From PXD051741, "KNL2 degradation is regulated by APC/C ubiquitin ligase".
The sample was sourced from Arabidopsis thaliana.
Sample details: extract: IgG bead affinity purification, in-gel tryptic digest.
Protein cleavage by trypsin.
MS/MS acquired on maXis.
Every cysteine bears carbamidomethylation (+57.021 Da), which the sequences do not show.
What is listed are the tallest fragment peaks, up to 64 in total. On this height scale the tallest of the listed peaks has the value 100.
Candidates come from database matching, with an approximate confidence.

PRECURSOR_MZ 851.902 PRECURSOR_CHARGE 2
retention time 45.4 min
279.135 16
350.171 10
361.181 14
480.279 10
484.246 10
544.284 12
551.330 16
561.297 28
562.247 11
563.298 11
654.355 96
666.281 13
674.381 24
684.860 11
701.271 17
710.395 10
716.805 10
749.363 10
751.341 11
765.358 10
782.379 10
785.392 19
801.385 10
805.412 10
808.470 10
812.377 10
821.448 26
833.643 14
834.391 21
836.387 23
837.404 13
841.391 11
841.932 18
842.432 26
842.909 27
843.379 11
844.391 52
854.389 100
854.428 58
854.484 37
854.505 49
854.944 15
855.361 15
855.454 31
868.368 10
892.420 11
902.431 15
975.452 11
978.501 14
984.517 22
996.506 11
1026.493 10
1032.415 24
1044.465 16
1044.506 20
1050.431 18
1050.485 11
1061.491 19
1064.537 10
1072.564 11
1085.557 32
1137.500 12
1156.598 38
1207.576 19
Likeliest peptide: ESDSQATYFITVGER
Estimated probability: 99%
Close rivals: none
Chemical formula: C73H111N19O28; Calculated monoisotopic mass: 1701.7846 Da; Explained intensity: 17%; Bond coverage: 7 of 14; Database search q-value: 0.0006; Neutral mass: 1701.789 Da
Peak annotations:
279.135 16 [unassigned]
350.171 10 [unassigned]
361.181 14 [y(3)]
480.279 10 [unassigned]
484.246 10 [y(8)-NH3^2]
544.284 12 [unassigned]
551.330 16 [unassigned]
561.297 28 [y(5)]
562.247 11 [unassigned]
563.298 11 [unassigned]
654.355 96 [unassigned]
666.281 13 [unassigned]
674.381 24 [y(6)]
684.860 11 [unassigned]
701.271 17 [b(7)-H2O]
710.395 10 [unassigned]
716.805 10 [unassigned]
749.363 10 [unassigned]
751.341 11 [unassigned]
765.358 10 [unassigned]
782.379 10 [unassigned]
785.392 19 [unassigned]
801.385 10 [unassigned]
805.412 10 [unassigned]
808.470 10 [unassigned]
812.377 10 [unassigned]
821.448 26 [y(7)]
833.643 14 [unassigned]
834.391 21 [unassigned]
836.387 23 [unassigned]
837.404 13 [unassigned]
841.391 11 [unassigned]
841.932 18 [unassigned]
842.432 26 [unassigned]
842.909 27 [unassigned]
843.379 11 [p-NH3^2]
844.391 52 [unassigned]
854.389 100 [unassigned]
854.428 58 [unassigned]
854.484 37 [unassigned]
854.505 49 [unassigned]
854.944 15 [unassigned]
855.361 15 [unassigned]
855.454 31 [unassigned]
868.368 10 [unassigned]
892.420 11 [unassigned]
902.431 15 [unassigned]
975.452 11 [unassigned]
978.501 14 [unassigned]
984.517 22 [y(8)]
996.506 11 [unassigned]
1026.493 10 [unassigned]
1032.415 24 [unassigned]
1044.465 16 [unassigned]
1044.506 20 [unassigned]
1050.431 18 [unassigned]
1050.485 11 [unassigned]
1061.491 19 [unassigned]
1064.537 10 [unassigned]
1072.564 11 [unassigned]
1085.557 32 [y(9)]
1137.500 12 [unassigned]
1156.598 38 [y(10)]
1207.576 19 [unassigned]